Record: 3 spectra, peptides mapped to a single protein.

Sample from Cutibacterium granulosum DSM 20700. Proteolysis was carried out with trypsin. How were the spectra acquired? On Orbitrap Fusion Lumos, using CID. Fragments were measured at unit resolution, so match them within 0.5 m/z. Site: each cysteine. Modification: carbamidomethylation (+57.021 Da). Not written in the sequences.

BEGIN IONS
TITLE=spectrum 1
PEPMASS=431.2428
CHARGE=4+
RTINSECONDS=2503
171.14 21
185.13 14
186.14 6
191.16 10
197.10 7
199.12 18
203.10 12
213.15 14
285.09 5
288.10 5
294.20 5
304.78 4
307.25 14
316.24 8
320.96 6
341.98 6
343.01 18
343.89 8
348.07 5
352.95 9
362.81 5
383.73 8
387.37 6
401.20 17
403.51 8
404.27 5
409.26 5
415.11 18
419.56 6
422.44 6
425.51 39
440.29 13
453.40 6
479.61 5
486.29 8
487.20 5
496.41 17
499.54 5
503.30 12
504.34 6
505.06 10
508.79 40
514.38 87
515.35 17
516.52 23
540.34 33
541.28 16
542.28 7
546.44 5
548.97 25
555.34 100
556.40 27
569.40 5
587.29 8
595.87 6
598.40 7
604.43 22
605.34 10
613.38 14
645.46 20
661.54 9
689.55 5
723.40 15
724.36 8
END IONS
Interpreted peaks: 191.16 y3 2+ | 440.29 y8 2+ | 505.06 y9 2+ | 555.34 y10 2+ | 661.54 y12 2+ | 508.79 y14 3+ | 199.12 b2 | 401.20 b4 | 613.38 b6 | 171.14 a2 | 514.38 b5 or b10 2+
Suggested sequence: VVSDLVTELAGKEPHK (secure, 99%)

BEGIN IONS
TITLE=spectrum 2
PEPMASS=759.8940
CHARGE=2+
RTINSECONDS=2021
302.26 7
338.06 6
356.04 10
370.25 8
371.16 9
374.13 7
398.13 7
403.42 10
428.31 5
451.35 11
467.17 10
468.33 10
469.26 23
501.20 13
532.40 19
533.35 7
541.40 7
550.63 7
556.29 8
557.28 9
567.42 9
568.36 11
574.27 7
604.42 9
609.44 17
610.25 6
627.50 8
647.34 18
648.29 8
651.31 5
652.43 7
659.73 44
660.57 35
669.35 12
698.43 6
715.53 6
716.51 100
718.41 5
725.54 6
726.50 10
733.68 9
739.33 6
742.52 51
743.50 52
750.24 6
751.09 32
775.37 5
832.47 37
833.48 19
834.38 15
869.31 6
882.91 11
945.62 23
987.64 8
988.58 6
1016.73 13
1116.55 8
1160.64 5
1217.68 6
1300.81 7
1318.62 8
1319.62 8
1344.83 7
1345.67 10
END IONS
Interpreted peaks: 403.42 y3 | 532.40 y4 | 647.34 y5 | 775.37 y6 | 832.47 y7 | 945.62 y8 | 1016.73 y9 | 1160.64 y11 | 1217.68 y12 | 609.44 y12 2+ | 1318.62 y13 | 659.73 y13 2+ | 302.26 b3 | 574.27 b7 | 987.64 b11 | 1116.55 b12 | 1344.83 b14 | 1300.81 y13-H2O | 398.13 b5-H2O | 556.29 b7-H2O | 669.35 b8-H2O | 726.50 b9-H2O | 751.09 precursor-H2O 2+ | 533.35 y4 isotope | 648.29 y5 isotope | 833.48 y7 isotope | 988.58 b11 isotope
Suggested sequence: TVTGGSALGKDEIDR (secure, 99%)

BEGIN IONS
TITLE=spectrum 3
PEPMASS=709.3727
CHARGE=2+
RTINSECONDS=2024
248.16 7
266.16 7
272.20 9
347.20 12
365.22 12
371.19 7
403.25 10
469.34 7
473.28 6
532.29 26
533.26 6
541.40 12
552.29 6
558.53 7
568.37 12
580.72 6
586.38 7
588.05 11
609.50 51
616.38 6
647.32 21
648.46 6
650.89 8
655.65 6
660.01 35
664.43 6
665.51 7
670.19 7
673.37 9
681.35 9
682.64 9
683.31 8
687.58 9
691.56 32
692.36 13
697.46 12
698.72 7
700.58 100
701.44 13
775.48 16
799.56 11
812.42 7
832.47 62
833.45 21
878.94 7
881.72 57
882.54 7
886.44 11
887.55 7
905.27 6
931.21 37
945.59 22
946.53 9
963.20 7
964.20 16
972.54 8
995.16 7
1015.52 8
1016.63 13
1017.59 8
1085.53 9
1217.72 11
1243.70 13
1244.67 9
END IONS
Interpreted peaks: 403.25 y3 | 532.29 y4 | 647.32 y5 | 775.48 y6 | 832.47 y7 | 945.59 y8 | 1016.63 y9 | 552.29 y10 2+ | 1217.72 y12 | 609.50 y12 2+ | 660.01 y13 2+ | 473.28 b6 | 586.38 b7 | 886.44 b10 | 1015.52 b11 | 1243.70 b13 | 272.20 y2-H2O | 650.89 y13-H2O 2+ | 568.37 b7-H2O | 700.58 precursor-H2O 2+ | 533.26 y4 isotope | 648.46 y5 isotope | 833.45 y7 isotope | 887.55 b10 isotope | 946.53 y8 isotope | 1017.59 y9 isotope | 1244.67 b13 isotope
Suggested sequence: VTGGSALGKDEIDR (secure, 99%)

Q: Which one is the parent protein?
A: Chaperone protein DnaK (dnaK, U1FCX6).

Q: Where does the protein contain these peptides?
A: VVSDLVTELAGKEPHK (320-335), TVTGGSALGKDEIDR (472-486), VTGGSALGKDEIDR (473-486).

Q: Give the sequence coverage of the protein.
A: Sequence coverage: 31/615 residues, 5%.